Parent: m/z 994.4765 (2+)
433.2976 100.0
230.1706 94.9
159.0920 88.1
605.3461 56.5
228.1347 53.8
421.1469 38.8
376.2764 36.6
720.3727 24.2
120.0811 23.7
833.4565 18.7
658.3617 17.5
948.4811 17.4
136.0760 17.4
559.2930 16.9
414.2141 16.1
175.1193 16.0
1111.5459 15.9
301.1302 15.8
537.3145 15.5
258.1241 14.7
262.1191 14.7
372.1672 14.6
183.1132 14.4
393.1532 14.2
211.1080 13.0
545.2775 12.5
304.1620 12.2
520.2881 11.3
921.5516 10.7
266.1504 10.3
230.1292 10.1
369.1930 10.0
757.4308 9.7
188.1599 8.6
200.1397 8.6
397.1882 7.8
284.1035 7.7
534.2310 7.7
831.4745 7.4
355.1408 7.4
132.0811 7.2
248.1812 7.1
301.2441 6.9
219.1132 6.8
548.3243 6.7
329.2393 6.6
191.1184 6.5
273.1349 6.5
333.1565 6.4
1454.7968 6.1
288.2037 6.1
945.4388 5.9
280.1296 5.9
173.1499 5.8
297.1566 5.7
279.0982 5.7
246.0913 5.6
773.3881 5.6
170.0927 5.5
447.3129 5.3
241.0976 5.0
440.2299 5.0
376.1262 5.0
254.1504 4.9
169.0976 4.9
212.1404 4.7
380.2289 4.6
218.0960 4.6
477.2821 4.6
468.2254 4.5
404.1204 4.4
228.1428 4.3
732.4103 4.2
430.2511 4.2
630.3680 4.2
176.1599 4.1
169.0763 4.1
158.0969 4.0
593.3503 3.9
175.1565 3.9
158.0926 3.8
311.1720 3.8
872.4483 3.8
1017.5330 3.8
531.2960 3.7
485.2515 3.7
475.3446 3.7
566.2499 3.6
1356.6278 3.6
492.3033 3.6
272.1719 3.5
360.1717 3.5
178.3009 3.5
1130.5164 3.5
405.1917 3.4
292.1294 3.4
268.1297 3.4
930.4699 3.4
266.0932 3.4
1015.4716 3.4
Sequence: LNWAFNMYDLDGDGK[+229.1629] - confident
Modified residues: a TMT 6/10/11-plex tag on K15
Molecular formula: C87[13C]4H131N20[15N]O27S
Calculated monoisotopic mass: 1986.9349 Da
Matched intensity: 61%
Cleavages seen: 12 of 14
Precursor neutral mass: 1986.938 Da
Residues whose order the peaks leave open: L1-N2, N6-M7
Ions assigned:
mz,ion
376.2764,y1
433.2976,y2
548.3243,y3
605.3461,y4
720.3727,y5
833.4565,y6
948.4811,y7
1111.5459,y8
1356.6278,y10
228.1347,b2
414.2141,b3
485.2515,b4
531.2960,y3-17
930.4699,y7-18
211.1080,b2-17
397.1882,b3-17
468.2254,b4-17
200.1397,a2
191.1184,internal-AF-28
218.0960,internal-NM-28
219.1132,internal-AF
230.1292,internal-WA-28
246.0913,internal-NM
258.1241,internal-WA
262.1191,internal-FN
273.1349,internal-NW-28
279.0982,internal-YD
301.1302,internal-NW
333.1565,internal-AFN
372.1672,internal-NWA
405.1917,internal-WAF
120.0811,imm. F
136.0760,imm. Y
159.0920,imm. W
230.1706,tag ion

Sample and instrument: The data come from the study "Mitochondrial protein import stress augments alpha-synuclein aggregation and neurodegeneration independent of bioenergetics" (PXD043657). The analysed material came from Mus musculus. Conditions of this sample: material: spinal cord, Triton X-100 insoluble fraction; extract: 0.5% Triton X-100 insoluble fraction. The protease here was trypsin. Spectra were acquired on Orbitrap Fusion Lumos.